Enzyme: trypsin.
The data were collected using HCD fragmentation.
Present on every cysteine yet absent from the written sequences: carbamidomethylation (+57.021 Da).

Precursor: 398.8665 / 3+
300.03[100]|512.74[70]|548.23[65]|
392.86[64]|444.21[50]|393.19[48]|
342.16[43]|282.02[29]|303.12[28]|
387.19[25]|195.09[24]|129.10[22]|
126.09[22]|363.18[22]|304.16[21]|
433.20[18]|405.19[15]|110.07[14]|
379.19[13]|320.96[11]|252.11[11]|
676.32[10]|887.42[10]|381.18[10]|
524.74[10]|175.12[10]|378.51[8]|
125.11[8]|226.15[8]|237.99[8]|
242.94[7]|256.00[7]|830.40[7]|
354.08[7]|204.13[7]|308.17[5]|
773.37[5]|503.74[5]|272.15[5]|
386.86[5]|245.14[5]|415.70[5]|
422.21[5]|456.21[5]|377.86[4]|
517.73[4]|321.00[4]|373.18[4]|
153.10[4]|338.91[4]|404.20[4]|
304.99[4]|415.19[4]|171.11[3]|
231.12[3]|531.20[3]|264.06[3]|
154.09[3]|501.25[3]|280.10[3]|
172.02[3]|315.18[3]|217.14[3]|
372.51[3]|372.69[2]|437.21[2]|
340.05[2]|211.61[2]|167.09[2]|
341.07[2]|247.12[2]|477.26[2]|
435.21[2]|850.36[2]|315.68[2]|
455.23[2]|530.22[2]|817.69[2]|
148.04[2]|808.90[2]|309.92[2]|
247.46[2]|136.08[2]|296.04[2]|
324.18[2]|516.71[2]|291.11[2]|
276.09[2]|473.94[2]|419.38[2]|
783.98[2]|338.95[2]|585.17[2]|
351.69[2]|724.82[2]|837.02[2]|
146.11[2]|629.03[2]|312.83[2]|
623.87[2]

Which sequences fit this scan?
[Acetyl]-KHGGPKDEER (99%)

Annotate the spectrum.
110.07 immonium H, 167.09 internal-HG-CO, 171.11 b1, 175.12 y1, 195.09 internal-HG, 211.61 b4(2+), 226.15 internal-PK, 252.11 internal-HGG, 304.16 y2, 308.17 b2, 315.18 b6-H2O(2+), 324.18 b6(2+), 342.16 y9(3+), 372.69 b7-H2O(2+), 373.18 b7-NH3(2+), 387.19 y6(2+), 392.86 precursor-H2O(3+), 393.19 precursor-NH3(3+), 404.20 b4-H2O, 405.19 b4-NH3, 415.19 y3-H2O, 415.70 y7(2+), 422.21 b4, 433.20 y3, 435.21 y8-H2O(2+), 437.21 b8-H2O(2+), 444.21 y8(2+), 501.25 b5-H2O, 503.74 y9-H2O(2+), 512.74 y9(2+), 530.22 y4-H2O, 531.20 y4-NH3, 548.23 y4, 676.32 y5, 773.37 y6, 830.40 y7, 887.42 y8